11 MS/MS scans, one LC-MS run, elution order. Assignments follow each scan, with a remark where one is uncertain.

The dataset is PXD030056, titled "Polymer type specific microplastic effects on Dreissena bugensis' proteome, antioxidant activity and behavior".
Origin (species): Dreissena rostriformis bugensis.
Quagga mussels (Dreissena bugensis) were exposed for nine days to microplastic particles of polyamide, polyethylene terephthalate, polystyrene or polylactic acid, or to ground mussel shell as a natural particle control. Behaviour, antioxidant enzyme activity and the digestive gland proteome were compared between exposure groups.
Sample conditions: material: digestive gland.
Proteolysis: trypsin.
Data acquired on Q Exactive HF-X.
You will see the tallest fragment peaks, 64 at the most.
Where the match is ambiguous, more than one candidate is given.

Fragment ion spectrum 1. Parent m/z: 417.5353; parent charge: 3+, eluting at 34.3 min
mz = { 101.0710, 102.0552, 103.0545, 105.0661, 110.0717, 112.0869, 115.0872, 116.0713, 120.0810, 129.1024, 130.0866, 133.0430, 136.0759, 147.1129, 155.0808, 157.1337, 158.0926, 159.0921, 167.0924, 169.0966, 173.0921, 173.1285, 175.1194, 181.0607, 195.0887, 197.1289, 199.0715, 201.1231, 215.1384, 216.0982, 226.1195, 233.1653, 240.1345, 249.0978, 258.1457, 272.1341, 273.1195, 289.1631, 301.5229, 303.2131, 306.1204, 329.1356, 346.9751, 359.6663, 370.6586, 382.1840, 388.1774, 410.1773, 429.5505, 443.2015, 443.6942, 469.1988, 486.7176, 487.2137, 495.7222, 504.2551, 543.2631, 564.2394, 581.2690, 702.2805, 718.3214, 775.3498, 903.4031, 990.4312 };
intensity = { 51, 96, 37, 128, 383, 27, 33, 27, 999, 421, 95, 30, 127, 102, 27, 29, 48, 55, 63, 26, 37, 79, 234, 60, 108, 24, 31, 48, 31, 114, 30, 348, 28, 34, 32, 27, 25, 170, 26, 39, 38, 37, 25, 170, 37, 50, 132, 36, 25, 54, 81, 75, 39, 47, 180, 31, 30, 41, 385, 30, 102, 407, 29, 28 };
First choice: FISQGHYENR - 0.99
Elemental formula: C55H79N17O17; Intensity explained: 73%; Backbone bonds with an ion: 7 of 9; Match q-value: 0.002
Interpreted peaks:
120.0810,immonium F
775.3498,y6
581.2690,y4
110.0717,immonium H
233.1653,a2
175.1194,y1
495.7222,y8++
359.6663,y5++
289.1631,y2
388.1774,y6++
136.0759,immonium Y
216.0982,int. SQ
195.0887,int. GH
718.3214,y5
102.0552,immonium E
443.6942,y7-NH3++
173.1285,int. IS-CO
167.0924,int. GH-CO
443.2015,y7-H2O++
101.0710,immonium Q
201.1231,int. IS
158.0926,y1-NH3
487.2137,y8-NH3++
564.2394,y4-NH3
486.7176,y8-H2O++
410.1773,int. SQGH
543.2631,y9-H2O++
903.4031,y7
990.4312,y8
272.1341,y2-NH3
112.0869,immonium R-NH3
273.1195,int. SQG

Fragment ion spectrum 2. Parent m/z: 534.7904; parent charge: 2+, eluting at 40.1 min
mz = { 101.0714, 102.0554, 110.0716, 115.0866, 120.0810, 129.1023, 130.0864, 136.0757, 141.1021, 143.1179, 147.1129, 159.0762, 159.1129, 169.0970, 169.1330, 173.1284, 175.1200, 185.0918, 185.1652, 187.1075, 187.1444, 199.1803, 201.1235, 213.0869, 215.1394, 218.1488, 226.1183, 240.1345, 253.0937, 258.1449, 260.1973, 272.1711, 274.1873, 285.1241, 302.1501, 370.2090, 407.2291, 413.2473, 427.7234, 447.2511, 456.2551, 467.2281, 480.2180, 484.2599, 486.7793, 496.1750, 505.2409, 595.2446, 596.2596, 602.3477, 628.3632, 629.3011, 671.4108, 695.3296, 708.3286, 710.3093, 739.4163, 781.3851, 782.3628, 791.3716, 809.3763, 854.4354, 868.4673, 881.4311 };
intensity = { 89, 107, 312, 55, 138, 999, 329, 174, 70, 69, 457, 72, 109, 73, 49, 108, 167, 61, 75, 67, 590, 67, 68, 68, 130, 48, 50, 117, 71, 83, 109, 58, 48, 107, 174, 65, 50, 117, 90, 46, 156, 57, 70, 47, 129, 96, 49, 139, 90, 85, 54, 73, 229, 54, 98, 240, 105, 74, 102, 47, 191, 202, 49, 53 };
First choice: unidentified

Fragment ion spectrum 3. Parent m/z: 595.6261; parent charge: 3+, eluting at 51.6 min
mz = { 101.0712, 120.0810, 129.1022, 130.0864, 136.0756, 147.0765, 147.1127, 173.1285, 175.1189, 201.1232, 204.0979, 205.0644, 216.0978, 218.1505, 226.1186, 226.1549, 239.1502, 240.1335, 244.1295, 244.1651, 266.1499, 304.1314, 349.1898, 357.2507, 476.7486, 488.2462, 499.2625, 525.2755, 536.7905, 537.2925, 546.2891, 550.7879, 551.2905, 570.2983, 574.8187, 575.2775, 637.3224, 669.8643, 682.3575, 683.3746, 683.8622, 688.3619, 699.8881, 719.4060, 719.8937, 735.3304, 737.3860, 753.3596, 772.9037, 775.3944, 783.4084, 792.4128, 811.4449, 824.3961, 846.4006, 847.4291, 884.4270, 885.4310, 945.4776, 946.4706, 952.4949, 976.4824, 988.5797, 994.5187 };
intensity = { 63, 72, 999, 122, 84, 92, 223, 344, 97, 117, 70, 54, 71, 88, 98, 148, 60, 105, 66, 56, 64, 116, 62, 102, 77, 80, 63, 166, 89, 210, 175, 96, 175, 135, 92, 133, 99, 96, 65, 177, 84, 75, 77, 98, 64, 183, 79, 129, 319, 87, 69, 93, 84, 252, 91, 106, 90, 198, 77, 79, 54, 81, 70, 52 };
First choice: KQYAEDPKAGEAFMAK as its M+1 isotope - 0.90
Elemental formula: C79H122N20O25S; Intensity explained: 36%; Backbone bonds with an ion: 7 of 15; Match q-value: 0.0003
Interpreted peaks:
129.1022,y1-H2O
824.3961,y8
147.1127,y1
735.3304,b6
525.2755,y10++
753.3596,y7
130.0864,y1-NH3
201.1232,y2-NH3
240.1335,b2-NH3
218.1505,y2
136.0756,immonium Y
476.7486,y9++
120.0810,b2-H2O++
101.0712,immonium Q
349.1898,y3
239.1502,b2-H2O
952.4949,y9

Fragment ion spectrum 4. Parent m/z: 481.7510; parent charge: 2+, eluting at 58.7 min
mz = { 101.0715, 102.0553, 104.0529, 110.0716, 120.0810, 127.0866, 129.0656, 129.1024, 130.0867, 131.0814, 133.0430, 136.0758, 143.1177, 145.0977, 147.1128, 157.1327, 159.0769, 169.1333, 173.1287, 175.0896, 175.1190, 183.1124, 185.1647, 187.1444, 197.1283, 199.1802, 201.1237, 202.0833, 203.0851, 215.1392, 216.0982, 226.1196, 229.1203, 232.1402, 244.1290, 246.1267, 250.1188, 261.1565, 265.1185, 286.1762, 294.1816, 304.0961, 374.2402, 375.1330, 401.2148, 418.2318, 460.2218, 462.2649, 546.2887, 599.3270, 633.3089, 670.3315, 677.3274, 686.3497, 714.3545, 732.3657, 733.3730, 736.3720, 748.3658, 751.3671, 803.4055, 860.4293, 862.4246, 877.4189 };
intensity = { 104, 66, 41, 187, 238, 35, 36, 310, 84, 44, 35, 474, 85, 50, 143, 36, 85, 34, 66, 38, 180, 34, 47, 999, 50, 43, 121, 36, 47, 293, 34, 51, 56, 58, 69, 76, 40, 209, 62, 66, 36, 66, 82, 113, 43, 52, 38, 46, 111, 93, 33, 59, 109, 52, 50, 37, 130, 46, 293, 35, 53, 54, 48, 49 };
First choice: TGGLDELEK as its M+1 isotope - 0.70; none of these - 0.30
Interpreted peaks:
129.1024,y1-H2O
147.1128,y1
159.0769,b2
130.0867,y1-NH3
102.0553,immonium E
860.4293,y8
803.4055,y7
131.0814,a2
216.0982,b3
633.3089,y5

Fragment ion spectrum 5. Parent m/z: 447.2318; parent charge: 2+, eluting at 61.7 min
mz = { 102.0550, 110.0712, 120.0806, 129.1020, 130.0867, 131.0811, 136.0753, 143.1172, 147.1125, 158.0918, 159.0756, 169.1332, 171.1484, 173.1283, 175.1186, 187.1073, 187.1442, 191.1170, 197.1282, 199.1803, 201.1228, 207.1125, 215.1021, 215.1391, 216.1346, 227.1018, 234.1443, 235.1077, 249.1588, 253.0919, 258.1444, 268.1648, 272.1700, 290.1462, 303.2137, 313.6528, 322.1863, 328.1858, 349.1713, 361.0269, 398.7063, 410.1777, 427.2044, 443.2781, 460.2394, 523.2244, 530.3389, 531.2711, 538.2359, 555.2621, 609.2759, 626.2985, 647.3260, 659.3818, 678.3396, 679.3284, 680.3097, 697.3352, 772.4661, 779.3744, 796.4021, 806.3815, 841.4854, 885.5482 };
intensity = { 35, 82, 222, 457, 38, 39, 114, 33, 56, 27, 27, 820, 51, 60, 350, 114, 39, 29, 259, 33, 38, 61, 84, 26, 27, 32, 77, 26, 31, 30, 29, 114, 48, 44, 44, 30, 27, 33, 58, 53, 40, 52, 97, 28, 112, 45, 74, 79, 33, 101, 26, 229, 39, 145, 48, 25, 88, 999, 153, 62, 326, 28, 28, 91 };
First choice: PVAAQHDR - 0.99
Elemental formula: C37H60N14O12; Intensity explained: 58%; Backbone bonds with an ion: 7 of 7; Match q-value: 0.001
Interpreted peaks:
697.3352,y6
169.1332,a2
175.1186,y1
796.4021,y7
197.1282,b2
626.2985,y5
268.1648,b3
555.2621,y4
427.2044,y3
680.3097,y6-NH3
110.0712,immonium H
779.3744,y7-NH3
349.1713,y6++
410.1777,y3-NH3
290.1462,y2
398.7063,y7++
538.2359,y4-NH3
313.6528,y5++
253.0919,int. HD
158.0918,y1-NH3
609.2759,y5-NH3
679.3284,y6-H2O

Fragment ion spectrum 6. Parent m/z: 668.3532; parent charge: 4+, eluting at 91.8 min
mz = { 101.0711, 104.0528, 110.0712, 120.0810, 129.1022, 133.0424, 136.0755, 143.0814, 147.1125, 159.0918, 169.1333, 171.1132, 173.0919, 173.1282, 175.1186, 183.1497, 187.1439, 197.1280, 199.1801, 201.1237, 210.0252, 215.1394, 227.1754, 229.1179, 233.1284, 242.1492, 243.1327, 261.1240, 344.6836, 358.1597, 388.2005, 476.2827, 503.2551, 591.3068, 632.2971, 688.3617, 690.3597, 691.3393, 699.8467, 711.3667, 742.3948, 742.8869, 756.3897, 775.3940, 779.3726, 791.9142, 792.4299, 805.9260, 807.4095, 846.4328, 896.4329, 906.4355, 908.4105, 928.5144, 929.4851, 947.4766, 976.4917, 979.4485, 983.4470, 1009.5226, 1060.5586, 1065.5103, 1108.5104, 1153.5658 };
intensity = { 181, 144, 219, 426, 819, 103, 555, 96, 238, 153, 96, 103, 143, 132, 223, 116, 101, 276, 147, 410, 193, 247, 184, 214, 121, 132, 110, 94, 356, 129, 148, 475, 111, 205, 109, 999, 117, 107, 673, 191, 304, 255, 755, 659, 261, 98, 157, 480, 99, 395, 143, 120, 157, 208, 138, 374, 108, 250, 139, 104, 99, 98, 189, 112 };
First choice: unassigned

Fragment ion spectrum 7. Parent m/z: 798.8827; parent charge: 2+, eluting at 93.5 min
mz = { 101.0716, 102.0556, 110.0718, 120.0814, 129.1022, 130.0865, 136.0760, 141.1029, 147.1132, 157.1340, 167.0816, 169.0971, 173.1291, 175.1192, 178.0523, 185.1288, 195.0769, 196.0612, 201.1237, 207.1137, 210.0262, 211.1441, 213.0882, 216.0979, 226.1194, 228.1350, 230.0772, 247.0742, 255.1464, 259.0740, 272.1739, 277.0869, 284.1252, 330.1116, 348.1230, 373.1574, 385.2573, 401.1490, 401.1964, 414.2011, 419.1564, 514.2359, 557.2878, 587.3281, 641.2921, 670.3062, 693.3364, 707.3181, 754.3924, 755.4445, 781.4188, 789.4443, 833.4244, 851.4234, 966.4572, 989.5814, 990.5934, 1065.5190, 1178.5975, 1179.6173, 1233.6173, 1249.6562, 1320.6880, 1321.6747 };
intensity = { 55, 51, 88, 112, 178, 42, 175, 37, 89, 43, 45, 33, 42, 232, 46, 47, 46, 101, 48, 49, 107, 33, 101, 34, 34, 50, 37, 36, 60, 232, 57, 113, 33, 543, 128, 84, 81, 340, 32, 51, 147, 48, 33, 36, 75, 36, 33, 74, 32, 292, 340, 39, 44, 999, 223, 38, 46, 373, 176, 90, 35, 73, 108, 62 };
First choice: unassigned

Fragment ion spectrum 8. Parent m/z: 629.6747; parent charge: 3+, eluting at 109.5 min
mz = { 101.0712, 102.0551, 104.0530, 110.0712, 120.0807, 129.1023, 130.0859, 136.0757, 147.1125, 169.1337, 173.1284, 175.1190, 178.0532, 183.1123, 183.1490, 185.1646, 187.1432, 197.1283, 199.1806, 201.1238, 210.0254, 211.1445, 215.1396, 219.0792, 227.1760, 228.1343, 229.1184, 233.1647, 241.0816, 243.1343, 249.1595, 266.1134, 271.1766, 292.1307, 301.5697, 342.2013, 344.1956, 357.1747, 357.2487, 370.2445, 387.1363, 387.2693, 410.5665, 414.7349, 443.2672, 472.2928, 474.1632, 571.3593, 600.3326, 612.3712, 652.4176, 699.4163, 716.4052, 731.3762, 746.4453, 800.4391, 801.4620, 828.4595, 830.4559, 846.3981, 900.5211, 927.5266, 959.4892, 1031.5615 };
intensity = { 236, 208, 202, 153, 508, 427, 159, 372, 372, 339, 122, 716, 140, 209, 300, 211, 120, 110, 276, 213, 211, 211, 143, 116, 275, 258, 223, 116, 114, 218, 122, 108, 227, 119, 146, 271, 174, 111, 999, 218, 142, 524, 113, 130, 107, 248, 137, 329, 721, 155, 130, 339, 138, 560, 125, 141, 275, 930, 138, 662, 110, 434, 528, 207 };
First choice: KPFVVQEVIDMGGEPIK as its M+1 isotope - 0.99
Elemental formula: C86H140N20O25S; Intensity explained: 58%; Backbone bonds with an ion: 10 of 16; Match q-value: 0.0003
Interpreted peaks:
357.2487,y3
828.4595,b7
600.3326,y6
846.3981,y8
731.3762,y7
959.4892,y9
120.0807,immonium F
927.5266,b8
129.1023,y1-H2O
147.1125,y1
699.4163,b6
571.3593,b5
183.1490,int. PI-CO
342.2013,int. EVI
228.1343,b4-NH3++
472.2928,b4
101.0712,immonium Q
229.1184,int. EV
201.1238,int. EV-CO
211.1445,int. PI
102.0551,immonium E
104.0530,immonium M
344.1956,int. PFV
130.0859,y1-NH3
414.7349,b7++
357.1747,int. VQE
443.2672,int. PFVV

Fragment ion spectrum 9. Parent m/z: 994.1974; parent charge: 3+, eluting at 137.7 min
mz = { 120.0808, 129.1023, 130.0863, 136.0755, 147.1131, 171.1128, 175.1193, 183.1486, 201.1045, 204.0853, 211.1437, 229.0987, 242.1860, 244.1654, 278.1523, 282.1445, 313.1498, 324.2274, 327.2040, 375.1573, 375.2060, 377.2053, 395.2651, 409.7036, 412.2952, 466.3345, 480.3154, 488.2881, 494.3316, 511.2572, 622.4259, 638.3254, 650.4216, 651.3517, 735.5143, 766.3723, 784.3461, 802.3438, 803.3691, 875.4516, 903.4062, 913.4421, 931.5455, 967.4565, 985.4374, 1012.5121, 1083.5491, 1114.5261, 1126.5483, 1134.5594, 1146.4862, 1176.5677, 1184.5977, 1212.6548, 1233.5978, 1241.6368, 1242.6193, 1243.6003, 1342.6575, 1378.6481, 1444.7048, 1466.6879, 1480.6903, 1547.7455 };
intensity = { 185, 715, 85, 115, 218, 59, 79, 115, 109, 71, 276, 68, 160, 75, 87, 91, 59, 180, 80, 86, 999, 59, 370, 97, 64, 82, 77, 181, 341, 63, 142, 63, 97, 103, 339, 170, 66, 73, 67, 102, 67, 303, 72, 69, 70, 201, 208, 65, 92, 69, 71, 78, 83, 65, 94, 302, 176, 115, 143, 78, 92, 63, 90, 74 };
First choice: LKPLIAVPTTAGTGSETTGTAVFDYLPMK as its M+1 isotope - 0.99
Elemental formula: C135H219N31O42S; Intensity explained: 67%; Backbone bonds with an ion: 14 of 28; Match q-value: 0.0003
Interpreted peaks:
375.2060,y3
129.1023,y1-H2O
395.2651,int. PLIA
494.3316,int. PLIAV
735.5143,b7
913.4421,y7
1241.6368,y11
211.1437,int. PL
147.1131,y1
1083.5491,y9
1012.5121,y8
120.0808,immonium F
488.2881,y4
324.2274,int. PLI
766.3723,y6
242.1860,b2
1342.6575,y12
136.0755,immonium Y
183.1486,int. PL-CO
201.1045,int. PM-CO
651.3517,y5
278.1523,y2
130.0863,y1-NH3
1184.5977,y10
229.0987,int. PM
1114.5261,y22-NH3++
171.1128,int. AV

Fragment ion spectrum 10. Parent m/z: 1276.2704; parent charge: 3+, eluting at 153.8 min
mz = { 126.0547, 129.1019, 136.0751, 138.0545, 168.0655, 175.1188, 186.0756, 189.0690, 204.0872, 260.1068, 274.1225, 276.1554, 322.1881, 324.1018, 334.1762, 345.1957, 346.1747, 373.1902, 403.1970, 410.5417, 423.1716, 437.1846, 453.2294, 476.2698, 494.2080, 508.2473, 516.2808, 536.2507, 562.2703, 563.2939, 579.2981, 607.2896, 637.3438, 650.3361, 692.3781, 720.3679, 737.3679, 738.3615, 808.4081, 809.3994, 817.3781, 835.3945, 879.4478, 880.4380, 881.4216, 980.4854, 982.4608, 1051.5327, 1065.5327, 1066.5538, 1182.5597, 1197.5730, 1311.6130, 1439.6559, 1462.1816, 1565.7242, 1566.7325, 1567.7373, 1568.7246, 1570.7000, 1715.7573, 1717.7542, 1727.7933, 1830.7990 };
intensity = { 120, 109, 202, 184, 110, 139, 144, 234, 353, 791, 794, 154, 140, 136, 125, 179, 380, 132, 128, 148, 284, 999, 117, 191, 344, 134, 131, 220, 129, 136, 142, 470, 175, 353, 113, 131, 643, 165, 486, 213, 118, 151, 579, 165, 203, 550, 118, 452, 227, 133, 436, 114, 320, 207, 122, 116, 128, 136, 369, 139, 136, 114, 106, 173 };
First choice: MGAISQTNVNFAGSHAGVSIGEDGPSQM(+15.99)ALEDLAMFR as its M+2 isotope - 0.70; MGAISQTNVNFAGSH(+15.99)AGVSIGEDGPSQMALEDLAMFR as its M+2 isotope - 0.10; none of these - 0.20
Too few site-determining ions to place the modification firmly.
Interpreted peaks (top candidate):
260.1068,b3
1568.7246,y30++
189.0690,b2
1065.5327,y9
881.4216,y7
345.1957,a4
637.3438,y5
322.1881,y2
175.1188,y1
373.1902,b4
1462.1816,y28++
453.2294,y3

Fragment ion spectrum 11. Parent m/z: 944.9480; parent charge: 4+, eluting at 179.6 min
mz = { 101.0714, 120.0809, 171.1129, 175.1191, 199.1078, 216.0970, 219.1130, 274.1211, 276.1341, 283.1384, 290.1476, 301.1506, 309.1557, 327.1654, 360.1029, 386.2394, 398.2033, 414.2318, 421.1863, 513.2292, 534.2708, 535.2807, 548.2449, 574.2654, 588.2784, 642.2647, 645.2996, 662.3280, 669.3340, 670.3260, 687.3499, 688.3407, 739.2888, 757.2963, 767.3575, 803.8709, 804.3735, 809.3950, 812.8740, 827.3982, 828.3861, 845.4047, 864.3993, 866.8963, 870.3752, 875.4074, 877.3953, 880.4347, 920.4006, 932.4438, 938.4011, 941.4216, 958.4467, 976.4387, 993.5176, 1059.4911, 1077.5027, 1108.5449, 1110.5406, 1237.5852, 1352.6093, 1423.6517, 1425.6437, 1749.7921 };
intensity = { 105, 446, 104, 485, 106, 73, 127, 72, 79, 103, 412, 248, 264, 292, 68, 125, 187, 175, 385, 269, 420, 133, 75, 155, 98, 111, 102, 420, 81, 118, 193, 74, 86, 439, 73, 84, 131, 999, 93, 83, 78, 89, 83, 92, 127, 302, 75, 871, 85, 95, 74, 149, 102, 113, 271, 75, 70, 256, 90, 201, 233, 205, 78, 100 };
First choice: VSNIC(+57.02)LGTMTFGQNTFAAIPTQADEDIAFQIMDR as its M+1 isotope - 0.90; VSNIC(+57.02)LGTMTFGQN(+0.98)TFAAIPTQADEDIAFQIMDR - 0.05
Deamidation and a 13C precursor both add about 1 Da.
Elemental formula: C163H255N43O54S3; Intensity explained: 79%; Backbone bonds with an ion: 18 of 33; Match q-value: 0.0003
Interpreted peaks (top candidate):
809.3950,y6
880.4347,y7
175.1191,y1
120.0809,immonium F
662.3280,y5
534.2708,y4
290.1476,y2
421.1863,y3
875.4074,y15++
327.1654,int. PTQ
993.5176,y8
513.2292,int. PTQAD
309.1557,int. PTQ-H2O
1108.5449,y9
301.1506,b3
1352.6093,y11
1423.6517,y12
1237.5852,y10
687.3499,b6
398.2033,int. PTQA
414.2318,b4
574.2654,b5
219.1130,int. FA
386.2394,a4
670.3260,b6-NH3
199.1078,int. PT
101.0714,immonium Q
171.1129,int. LG
283.1384,b3-H2O
645.2996,y5-NH3
958.4467,b9-H2O
866.8963,y15-NH3++
669.3340,b6-H2O
276.1341,int. FQ
828.3861,b8-NH3
1059.4911,b10-H2O
216.0970,int. NT
767.3575,y13-H2O++
274.1211,int. IC(+57.02)
1077.5027,b10
360.1029,int. DED